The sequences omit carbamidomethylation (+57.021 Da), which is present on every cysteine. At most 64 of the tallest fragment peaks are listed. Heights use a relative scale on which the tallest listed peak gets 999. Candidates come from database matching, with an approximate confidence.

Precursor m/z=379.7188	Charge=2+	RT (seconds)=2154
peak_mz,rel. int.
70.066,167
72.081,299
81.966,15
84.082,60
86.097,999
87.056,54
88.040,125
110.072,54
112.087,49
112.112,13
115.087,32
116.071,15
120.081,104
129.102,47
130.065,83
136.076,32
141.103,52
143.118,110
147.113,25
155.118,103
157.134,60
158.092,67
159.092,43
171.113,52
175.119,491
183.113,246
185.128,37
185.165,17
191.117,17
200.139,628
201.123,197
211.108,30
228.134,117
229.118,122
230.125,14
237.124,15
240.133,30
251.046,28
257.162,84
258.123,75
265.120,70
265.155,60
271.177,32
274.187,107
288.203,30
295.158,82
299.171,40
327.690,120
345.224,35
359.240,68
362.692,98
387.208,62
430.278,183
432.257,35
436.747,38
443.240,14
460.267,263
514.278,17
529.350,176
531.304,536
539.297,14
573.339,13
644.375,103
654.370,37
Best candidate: VAGARER
Match probability: 0.75
Neutral mass: 757.423 Da
Identified fragments: {"y1": 175.119, "y3": 460.267, "y4": 531.304, "b2": 171.113, "b3": 228.134, "b4": 299.171, "y1-NH3": 158.092, "y3-NH3": 443.240, "y4-NH3": 514.278, "a2": 143.118, "a3": 200.139, "a4": 271.177, "immonium V": 72.081, "immonium R-NH3": 112.087}

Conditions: Taxonomy: Frankia alni ACN14a. Digestion: trypsin. Data were collected on Q Exactive.